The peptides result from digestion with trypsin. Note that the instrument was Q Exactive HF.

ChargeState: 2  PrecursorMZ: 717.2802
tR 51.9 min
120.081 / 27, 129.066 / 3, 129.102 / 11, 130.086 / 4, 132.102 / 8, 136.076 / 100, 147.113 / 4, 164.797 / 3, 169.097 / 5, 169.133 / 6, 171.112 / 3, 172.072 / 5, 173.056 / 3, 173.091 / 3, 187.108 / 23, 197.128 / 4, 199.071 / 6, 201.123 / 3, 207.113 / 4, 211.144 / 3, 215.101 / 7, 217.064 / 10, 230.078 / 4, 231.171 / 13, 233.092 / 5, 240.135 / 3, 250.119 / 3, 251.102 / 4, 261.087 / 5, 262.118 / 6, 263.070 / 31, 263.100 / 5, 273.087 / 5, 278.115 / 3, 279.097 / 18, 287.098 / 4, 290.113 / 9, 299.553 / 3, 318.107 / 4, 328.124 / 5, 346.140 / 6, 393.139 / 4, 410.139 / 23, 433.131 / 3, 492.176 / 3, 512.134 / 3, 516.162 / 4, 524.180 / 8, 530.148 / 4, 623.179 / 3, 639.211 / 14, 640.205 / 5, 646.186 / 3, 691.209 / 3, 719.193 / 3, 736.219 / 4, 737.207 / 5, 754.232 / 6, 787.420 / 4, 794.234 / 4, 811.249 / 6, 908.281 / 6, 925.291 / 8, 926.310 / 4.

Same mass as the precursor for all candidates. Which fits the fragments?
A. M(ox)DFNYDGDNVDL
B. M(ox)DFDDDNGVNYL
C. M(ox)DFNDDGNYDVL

M(ox)DFNDDGNYDVL, listed as C.

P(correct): 99%
What each peak is:
| m/z | ion |
|---|---|
| 132.102 | y(1) |
| 231.171 | y(2) |
| 263.070 | b(2) |
| 410.139 | b(3) |
| 524.180 | b(4) |
| 639.211 | b(5) |
| 754.232 | b(6) |
| 811.249 | b(7) |
| 925.291 | b(8) |
| 199.071 | b(2)-CH4SO |
| 346.140 | b(3)-CH4SO |
| 736.219 | b(6)-H2O |
| 737.207 | b(6)-NH3 |
| 794.234 | b(7)-NH3 |
| 908.281 | b(8)-NH3 |
| 172.072 | int GN |
| 173.056 | int DG |
| 187.108 | int DV-CO |
| 215.101 | int DV |
| 230.078 | int ND |
| 250.119 | int NY-CO |
| 251.102 | int YD-CO |
| 262.118 | int FN |
| 278.115 | int NY |
| 279.097 | int YD |
| 287.098 | int DGN |
| 393.139 | int NYD |
| 120.081 | immonium F |
| 136.076 | immonium Y |